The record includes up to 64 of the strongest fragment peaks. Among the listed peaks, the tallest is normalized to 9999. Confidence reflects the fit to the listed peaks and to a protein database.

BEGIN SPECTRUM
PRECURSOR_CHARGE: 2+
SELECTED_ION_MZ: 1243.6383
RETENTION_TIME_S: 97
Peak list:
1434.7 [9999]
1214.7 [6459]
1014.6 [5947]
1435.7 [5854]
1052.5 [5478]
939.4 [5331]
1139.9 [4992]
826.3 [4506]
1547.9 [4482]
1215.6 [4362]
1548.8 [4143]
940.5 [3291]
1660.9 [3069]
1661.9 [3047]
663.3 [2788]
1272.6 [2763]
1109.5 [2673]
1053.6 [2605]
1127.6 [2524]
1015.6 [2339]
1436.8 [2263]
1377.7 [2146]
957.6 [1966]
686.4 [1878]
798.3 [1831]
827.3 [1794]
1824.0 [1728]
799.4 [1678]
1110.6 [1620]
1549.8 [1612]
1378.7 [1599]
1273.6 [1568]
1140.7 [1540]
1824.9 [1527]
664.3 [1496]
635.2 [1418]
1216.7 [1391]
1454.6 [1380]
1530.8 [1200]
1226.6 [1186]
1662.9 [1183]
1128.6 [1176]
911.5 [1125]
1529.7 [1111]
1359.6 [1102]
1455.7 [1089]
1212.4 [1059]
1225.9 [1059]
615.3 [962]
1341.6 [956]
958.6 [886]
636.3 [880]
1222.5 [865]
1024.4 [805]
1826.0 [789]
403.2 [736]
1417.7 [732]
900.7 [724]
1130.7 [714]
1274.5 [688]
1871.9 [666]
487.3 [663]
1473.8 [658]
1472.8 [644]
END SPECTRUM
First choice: [-17.0265]-QPHGPYYLLGYSLGGTLAQGIAAR [very high, 99%]
Calculated mass: 2485.2754 Da | Precursor mass error: -5.4 ppm | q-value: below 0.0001 | Neutral mass: 2485.262 Da | Order taken from the database: Q1-P2, H3-G4, P5-Y6, G20-R24
Fragment matches: {"y5": 487.3, "y6": 615.3, "y7": 686.4, "y8": 799.4, "y9": 900.7, "y10": 957.6, "y11": 1014.6, "y12": 1127.6, "y13": 1214.7, "y14": 1377.7, "y15": 1434.7, "y16": 1547.9, "y17": 1660.9, "y18": 1824.0, "y22^2+": 1139.9, "b4": 403.2, "b6": 663.3, "b7": 826.3, "b8": 939.4, "b9": 1052.5, "b10": 1109.5, "b11": 1272.6, "b12": 1359.6, "b13": 1472.8, "b14": 1529.7, "b18": 1871.9, "y15-17": 1417.7, "y16-17": 1530.8, "y22-18^2+": 1130.7, "b12-18": 1341.6, "b13-18": 1454.6, "a6": 635.2, "a7": 798.3, "a8": 911.5, "b6 iso1": 664.3, "b7 iso1": 827.3, "b8 iso1": 940.5, "y10 iso1": 958.6, "y11 iso1": 1015.6, "b9 iso1": 1053.6, "y12 iso1": 1128.6, "y13 iso1": 1215.6, "b11 iso1": 1273.6, "y14 iso1": 1378.7, "y15 iso1": 1435.7, "b13 iso1": 1473.8, "y16 iso1": 1548.8, "y17 iso1": 1661.9, "y18 iso1": 1824.9}

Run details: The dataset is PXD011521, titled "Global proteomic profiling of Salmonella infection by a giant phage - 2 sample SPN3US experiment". For digestion, trypsin was used. Mass spectrometer used: LTQ Orbitrap Velos. Fragment m/z values are accurate only to about 0.5.